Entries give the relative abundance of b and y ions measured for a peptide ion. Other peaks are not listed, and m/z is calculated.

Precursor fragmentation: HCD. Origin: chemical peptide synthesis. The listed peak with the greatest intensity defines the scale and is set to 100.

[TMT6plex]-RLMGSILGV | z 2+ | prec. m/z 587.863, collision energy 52
118.09 92 y1
175.11 76 y2
344.21 44 b4++
386.27 100 b1
387.73 69 b5++
444.27 6 b6++
499.36 14 b2
630.40 20 b3
687.42 52 b4
774.45 67 b5
887.53 5 b6
1000.62 3 b7

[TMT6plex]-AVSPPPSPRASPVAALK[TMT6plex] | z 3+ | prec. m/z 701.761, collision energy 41
301.21 100 b1
376.28 49 y1
400.28 63 b2
414.28 2 y6++
487.31 96 b3
489.36 22 y2
559.83 8 b9++
560.40 21 y3
584.36 4 b4
595.35 3 b10++
619.89 8 y10++
631.43 25 y4
638.86 3 b11++
663.41 2 y11++
681.41 1 b5
687.39 1 b12++
711.94 6 y12++
736.92 3 b13++
760.46 16 y13++
772.44 7 b14++
807.96 6 b15++
808.99 34 y14++
827.56 22 y6
852.50 15 y15++
864.50 3 b16++
865.50 12 b7
902.04 6 y16++
914.59 7 y7
985.62 6 y8
1422.86 3 y12
1519.92 4 y13
1543.88 2 b14
1616.97 2 y14

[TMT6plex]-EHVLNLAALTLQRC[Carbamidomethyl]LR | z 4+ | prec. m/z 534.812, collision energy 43
175.12 15 y1
248.64 21 b2++
288.20 3 y2
298.17 13 b3++
354.72 5 b4++
359.21 34 b1
411.74 15 b5++
423.24 2 y6++
448.23 4 y3
468.28 19 b6++
473.77 4 y7++
496.27 100 b2
503.80 1 b7++
530.31 5 y8++
565.83 14 y9++
595.34 22 b3
601.35 23 y10++
657.89 10 y11++
708.42 3 b4
714.91 14 y12++
771.45 6 y13++
822.47 3 b5

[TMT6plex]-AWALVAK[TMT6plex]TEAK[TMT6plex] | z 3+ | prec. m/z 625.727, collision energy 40
301.21 100 b1
376.28 35 y1
447.31 45 y2
487.29 57 b2
517.83 13 y5++
553.35 26 y6++
558.32 87 b3
576.36 25 y3
599.89 17 b7++
602.89 24 y7++
650.41 6 b8++
659.43 26 y8++
671.41 75 b4
677.40 51 y4
694.95 28 y9++
714.93 17 b9++
750.45 6 b10++
770.48 45 b5
787.99 26 y10++
841.51 24 b6
1034.66 10 y5
1105.70 23 y6
1204.77 12 y7
1317.85 5 y8
1388.89 3 y9

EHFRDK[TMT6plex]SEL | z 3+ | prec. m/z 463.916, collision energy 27
132.10 10 y1
267.11 16 b2
348.18 2 y3
488.78 24 y6++
521.79 4 b6++
562.32 100 y7++
565.30 4 b7++
629.82 13 b8++
705.43 2 y4
820.46 2 y5

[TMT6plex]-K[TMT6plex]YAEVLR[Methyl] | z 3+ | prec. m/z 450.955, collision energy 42
189.13 100 y1
294.22 10 b1++
302.22 6 y2
375.75 11 b2++
401.29 19 y3
411.27 22 b3++
475.79 87 b4++
525.32 14 b5++
530.33 11 y4
581.87 2 b6++
587.43 2 b1
601.37 12 y5
750.49 1 b2
764.43 18 y6
950.57 4 b4

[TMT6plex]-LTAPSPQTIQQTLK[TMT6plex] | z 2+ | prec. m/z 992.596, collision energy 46
343.25 100 b1
376.28 43 y1
444.30 87 b2
489.36 17 y2
515.34 45 b3
590.41 11 y3
612.39 4 b4
699.42 17 b5
718.47 5 y4
846.52 4 y5
924.54 3 b7
959.61 1 y6
1025.58 2 b8
1060.66 1 y7

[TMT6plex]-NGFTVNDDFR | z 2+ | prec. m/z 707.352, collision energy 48
175.12 52 y1
322.19 100 y2
344.21 17 b1
401.23 22 b2
437.21 8 y3
548.30 20 b3
649.35 12 b4
666.28 1 y5
748.42 1 b5
765.35 1 y6

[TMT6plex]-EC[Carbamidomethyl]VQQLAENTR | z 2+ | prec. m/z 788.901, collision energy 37
175.12 70 y1
276.17 21 y2
359.21 76 b1
390.21 61 y3
519.25 100 y4
618.31 67 b3
703.37 27 y6
746.37 73 b4
831.43 27 y7
874.43 94 b5
959.49 42 y8
987.51 39 b6
1058.56 48 y9
1187.59 18 b8
1218.59 45 y10
1301.64 6 b9

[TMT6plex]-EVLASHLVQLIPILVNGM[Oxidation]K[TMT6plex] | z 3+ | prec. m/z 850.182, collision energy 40
359.21 4 b1
376.28 11 y1
433.75 100 b6++
458.28 6 b2
490.29 72 b7++
523.31 1 y2
539.83 41 b8++
571.37 10 b3
580.33 6 y3
603.86 46 b9++
642.40 20 b4
660.40 11 b10++
694.38 9 y4
729.43 74 b5
793.44 6 y5
866.49 15 b6
906.53 4 y6
979.58 8 b7
1019.61 1 y7
1078.65 5 b8
1095.67 1 y18++
1116.66 16 y8
1206.70 4 b9
1229.75 2 y9
1319.79 2 b10

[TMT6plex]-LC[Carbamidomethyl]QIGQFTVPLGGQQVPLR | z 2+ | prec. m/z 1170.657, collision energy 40
175.12 30 y1
288.20 2 y2
343.25 54 b1
385.26 41 y3
484.32 13 y4
503.28 63 b2
612.38 7 y5
631.34 100 b3
740.44 4 y6
744.43 37 b4
797.46 7 y7
801.45 27 b5
854.48 16 y8
855.49 4 y16++
929.51 43 b6
967.57 5 y9
1064.62 94 y10
1076.58 24 b7
1163.69 20 y11
1177.62 32 b8
1264.74 23 y12
1276.69 18 b9
1411.81 23 y13
1486.83 2 b11
1539.86 8 y14
1596.89 47 y15
1709.97 15 y16
1838.03 7 y17
1998.06 10 y18

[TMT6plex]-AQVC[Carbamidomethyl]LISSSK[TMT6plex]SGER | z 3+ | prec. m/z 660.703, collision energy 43
175.12 81 y1
301.21 52 b1
304.16 65 y2
361.18 8 y3
403.24 1 y5++
429.27 100 b2
446.76 3 y6++
448.22 12 y4
490.27 4 y7++
528.33 58 b3
533.79 7 y8++
590.33 5 y9++
646.87 4 y10++
688.36 54 b4
726.89 6 y11++
776.42 5 y12++
801.45 23 b5
838.97 4 b12++
840.45 3 y13++
903.50 7 b13++
914.53 9 b6
979.54 7 y7
1001.57 3 b7
1066.57 18 y8
1179.65 8 y9
1292.74 5 y10
1452.77 6 y11

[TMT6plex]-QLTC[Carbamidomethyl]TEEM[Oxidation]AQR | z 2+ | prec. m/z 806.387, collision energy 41
175.12 63 y1
303.18 12 y2
358.23 100 b1
374.21 23 y3
471.31 41 b2
521.25 3 y4
572.36 36 b3
732.39 34 b4
833.44 20 b5
962.48 31 b6
1091.52 24 b7